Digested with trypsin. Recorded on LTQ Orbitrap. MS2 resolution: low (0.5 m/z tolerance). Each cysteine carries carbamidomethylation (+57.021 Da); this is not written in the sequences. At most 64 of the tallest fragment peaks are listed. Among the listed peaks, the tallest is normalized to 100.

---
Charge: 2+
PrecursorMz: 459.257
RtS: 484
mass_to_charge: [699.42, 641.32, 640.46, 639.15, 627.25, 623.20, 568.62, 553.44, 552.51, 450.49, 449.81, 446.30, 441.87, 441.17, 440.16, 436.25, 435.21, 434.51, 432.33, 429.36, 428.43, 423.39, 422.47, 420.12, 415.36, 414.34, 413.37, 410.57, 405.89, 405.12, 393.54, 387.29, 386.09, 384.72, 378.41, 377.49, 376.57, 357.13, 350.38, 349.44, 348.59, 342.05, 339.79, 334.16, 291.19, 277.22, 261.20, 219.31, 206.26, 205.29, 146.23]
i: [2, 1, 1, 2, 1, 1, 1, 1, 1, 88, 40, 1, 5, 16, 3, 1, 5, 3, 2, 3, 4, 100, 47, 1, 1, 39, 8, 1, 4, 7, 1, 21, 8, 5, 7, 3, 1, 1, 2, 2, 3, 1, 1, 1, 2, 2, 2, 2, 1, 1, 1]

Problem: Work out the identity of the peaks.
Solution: 699.42 (y6), 350.38 (y6^2), 261.20 (y2-NH3), 432.33 (y4-H2O), 440.16 (a4), 450.49 (p-H2O^2)

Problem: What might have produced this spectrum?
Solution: MSSR[+6.0201]TAPR[+6.0201] - highly likely, 95%